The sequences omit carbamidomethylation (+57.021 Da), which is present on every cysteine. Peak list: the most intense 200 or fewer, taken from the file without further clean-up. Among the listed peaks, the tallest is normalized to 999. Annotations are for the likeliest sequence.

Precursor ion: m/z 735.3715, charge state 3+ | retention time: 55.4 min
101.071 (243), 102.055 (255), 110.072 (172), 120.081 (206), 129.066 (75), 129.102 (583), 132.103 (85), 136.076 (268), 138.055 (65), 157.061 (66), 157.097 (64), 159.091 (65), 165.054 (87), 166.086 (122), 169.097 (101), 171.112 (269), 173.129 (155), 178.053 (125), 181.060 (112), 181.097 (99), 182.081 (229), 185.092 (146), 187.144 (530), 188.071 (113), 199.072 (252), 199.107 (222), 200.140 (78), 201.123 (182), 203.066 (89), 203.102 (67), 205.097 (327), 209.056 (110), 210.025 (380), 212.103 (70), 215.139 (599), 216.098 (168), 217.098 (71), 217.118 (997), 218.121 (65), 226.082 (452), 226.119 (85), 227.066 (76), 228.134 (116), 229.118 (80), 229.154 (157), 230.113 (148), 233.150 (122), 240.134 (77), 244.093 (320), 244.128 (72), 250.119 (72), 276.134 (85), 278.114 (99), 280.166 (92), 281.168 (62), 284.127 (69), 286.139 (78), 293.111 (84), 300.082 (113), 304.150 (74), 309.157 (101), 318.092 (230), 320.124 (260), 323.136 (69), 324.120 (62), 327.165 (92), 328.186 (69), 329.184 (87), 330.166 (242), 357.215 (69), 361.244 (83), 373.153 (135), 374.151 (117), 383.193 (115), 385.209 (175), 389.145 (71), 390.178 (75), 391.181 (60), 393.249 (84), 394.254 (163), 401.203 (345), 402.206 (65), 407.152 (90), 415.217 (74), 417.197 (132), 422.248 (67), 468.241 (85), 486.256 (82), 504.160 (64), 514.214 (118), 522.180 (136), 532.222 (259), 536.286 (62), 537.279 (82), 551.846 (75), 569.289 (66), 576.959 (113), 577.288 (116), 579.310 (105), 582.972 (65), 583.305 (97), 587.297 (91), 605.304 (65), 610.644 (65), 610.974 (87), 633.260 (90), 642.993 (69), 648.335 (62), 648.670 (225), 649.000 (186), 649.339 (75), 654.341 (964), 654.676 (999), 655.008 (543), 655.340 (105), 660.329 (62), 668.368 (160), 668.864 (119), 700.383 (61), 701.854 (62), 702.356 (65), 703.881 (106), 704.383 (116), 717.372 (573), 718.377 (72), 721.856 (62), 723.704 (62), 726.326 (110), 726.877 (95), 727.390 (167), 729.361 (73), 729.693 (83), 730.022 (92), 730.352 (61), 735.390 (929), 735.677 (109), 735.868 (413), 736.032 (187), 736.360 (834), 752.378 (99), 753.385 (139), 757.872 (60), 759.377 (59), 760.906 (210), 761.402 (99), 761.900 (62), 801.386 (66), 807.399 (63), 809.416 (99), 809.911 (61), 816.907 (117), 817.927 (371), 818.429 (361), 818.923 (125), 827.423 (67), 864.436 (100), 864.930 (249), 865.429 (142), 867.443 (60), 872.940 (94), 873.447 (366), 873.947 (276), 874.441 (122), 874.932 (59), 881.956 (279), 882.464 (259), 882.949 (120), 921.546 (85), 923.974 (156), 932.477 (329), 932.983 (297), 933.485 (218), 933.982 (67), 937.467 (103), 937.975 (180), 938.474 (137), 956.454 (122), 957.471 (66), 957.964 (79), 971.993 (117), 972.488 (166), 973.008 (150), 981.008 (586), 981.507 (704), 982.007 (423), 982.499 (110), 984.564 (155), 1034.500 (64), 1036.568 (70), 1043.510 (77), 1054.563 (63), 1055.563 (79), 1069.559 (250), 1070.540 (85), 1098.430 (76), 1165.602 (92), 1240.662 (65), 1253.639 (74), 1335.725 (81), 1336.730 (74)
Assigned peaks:
101.07 → imm Q
102.06 → a1
120.08 → imm F
132.10 → y1
215.14 → y2-H2O
216.10 → a2
226.08 → b2-H2O
227.07 → b2-NH3
233.15 → y2
244.09 → b2
309.16 → int. PTQ-H2O
323.14 → b3-H2O
324.12 → b3-NH3
327.17 → int. PTQ
361.24 → y3
583.31 → y9++
654.34 → y17+++
654.68 → y17+++ iso1
655.01 → y17+++ iso2
655.34 → y17+++ iso3
668.37 → y11++
668.86 → y11++ iso1
703.88 → y12++
704.38 → y12++ iso1
729.36 → prec-H2O+++
729.69 → prec-H2O+++ iso1
730.02 → prec-H2O+++ iso2
730.35 → prec-H2O+++ iso3
752.38 → y13-NH3++
760.91 → y13++
761.40 → y13++ iso1
761.90 → y13++ iso2
809.42 → y14-NH3++
809.91 → y14-NH3++ iso1
817.93 → y14++
818.43 → y14++ iso1
872.94 → y15-H2O++
873.45 → y15-NH3++
873.95 → y15-NH3++ iso1
874.44 → y15-NH3++ iso2
881.96 → y15++
882.46 → y15++ iso1
921.55 → y7
923.97 → y16-NH3++
932.48 → y16++
932.98 → y16++ iso1
933.49 → y16++ iso2
933.98 → y16++ iso3
971.99 → y17-H2O++
972.49 → y17-NH3++
981.01 → y17++
981.51 → y17++ iso1
982.01 → y17++ iso2
1036.57 → y8
1165.60 → y9
1335.73 → y11
1336.73 → y11 iso1
Candidates:
  ENPTQNNAGLEDFERKKTL (confidence 99%)
Molecular formula: C93H150N28O34
Monoisotopic mass: 2203.0869 Da
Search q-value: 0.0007
Protein: cAMP-dependent protein kinase catalytic subunit beta (PRKACB, P22694)
Species: Homo sapiens
Neutral mass: 2203.093 Da
Order taken from the database: E1-N2, G9-L10, F13-K16

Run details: The material is from Homo sapiens. Sarkosyl-insoluble filaments were extracted from cortex of individuals with FTLD-TDP Type C and analysed by chymotryptic peptide mass spectrometry. The aim was to identify the proteins that make up the filaments, including ANXA11 together with TDP-43. Runs are STAGE-tip peptide fractions from two individuals. Sample details: material: prefrontal cortex, sarkosyl-insoluble filament extract; clinical group: FTLD-TDP type C; extract: sarkosyl-insoluble, chymotrypsin digest; fraction: 1. Proteins were proteolysed with chymotrypsin. For these measurements the instrument was Q Exactive Plus and fragmentation was done by HCD.